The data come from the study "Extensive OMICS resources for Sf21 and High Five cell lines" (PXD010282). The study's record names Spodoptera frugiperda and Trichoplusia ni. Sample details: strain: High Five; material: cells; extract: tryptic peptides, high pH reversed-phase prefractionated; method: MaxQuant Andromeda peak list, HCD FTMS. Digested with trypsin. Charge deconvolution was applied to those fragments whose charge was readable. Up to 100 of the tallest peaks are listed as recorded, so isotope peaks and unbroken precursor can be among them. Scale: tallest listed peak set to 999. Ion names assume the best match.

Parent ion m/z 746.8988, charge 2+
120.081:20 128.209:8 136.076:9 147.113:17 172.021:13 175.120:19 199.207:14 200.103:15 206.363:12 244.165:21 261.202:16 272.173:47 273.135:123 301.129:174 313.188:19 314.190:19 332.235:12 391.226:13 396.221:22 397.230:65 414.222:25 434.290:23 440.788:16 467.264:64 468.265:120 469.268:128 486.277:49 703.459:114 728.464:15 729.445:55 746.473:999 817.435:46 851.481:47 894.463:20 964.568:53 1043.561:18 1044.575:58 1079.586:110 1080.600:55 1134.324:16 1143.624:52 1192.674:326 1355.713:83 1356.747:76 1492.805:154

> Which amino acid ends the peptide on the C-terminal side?
R = arginine.

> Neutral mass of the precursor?
1491.783 Da, obtained as 2 × (m/z − 1.00728).

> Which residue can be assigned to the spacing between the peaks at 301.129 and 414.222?
The difference is 113.093, which corresponds to leucine or isoleucine (L/I), residue mass 113.084.

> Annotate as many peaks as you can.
[(1192.674, "y10"), (301.129, "b2"), (1492.805, "precursor"), (273.135, "a2"), (1079.586, "y9"), (1355.713, "y11"), (964.568, "y8"), (851.481, "y7"), (272.173, "y2"), (414.222, "b3"), (175.120, "y1"), (136.076, "Y immonium")]

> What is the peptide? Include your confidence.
{"HYIDITELHVPR": "confident"}

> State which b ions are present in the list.
b2 and b3.

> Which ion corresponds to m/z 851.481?
m/z 851.481: y7, the last 7 residues (TELHVPR), charge 1+.

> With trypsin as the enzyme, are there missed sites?
No missed sites.